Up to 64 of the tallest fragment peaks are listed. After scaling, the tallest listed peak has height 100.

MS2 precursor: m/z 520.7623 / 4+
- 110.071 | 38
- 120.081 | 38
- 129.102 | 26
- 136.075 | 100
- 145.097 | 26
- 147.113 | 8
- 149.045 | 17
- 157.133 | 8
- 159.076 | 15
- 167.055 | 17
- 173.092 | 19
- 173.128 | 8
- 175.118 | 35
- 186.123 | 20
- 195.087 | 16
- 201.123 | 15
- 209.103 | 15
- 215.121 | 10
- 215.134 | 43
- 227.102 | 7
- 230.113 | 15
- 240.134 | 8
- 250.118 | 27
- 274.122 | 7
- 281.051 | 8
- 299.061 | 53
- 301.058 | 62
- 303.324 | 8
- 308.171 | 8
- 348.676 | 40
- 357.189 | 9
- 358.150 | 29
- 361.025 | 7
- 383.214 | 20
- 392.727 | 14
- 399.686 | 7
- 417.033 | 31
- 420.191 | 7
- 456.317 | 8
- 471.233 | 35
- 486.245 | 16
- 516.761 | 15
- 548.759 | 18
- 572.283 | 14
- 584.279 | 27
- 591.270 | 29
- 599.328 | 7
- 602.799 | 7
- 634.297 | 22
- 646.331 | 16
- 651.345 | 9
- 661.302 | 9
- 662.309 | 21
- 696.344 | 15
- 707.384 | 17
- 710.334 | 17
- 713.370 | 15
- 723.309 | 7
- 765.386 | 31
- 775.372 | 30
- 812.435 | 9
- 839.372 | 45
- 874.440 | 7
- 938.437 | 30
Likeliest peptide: KGHYLNVTAGTVEEMM[Oxidation]KR
Match confidence: 55%
Other contenders: KGHYLNVTAGTVEEM[Oxidation]MKR 45%
The peaks do not settle the modification site.
Peak identities under the best match: 175.118 y1 | 710.334 y5 | 839.372 y6 | 420.191 y6^2 | 938.437 y7 | 548.759 y9^2 | 584.279 y10^2 | 186.123 b2 | 486.245 b4 | 599.328 b5 | 713.370 b6 | 357.189 b6^2 | 812.435 b7 | 646.331 y5-64 | 775.372 y6-64 | 874.440 y7-64 | 516.761 y9-64^2 | 696.344 b6-17 | 348.676 b6-17^2 | 230.113 TAG internal | 358.150 GHY internal | 471.233 GHYL internal | 110.071 immonium H | 136.075 immonium Y

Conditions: Recorded for this sample: organism: microbial mat metagenome (Epsilon- and Gammaproteobacteria); material: filamentous microbial biofilm; setting: shallow-water marine gas vent, about 3 m depth; extract: total protein, Laemmli buffer and urea, in-gel trypsin digest; method: label-free nanoLC-MS/MS, C18, Q Exactive HF, data-dependent acquisition. The proteins were cleaved with trypsin.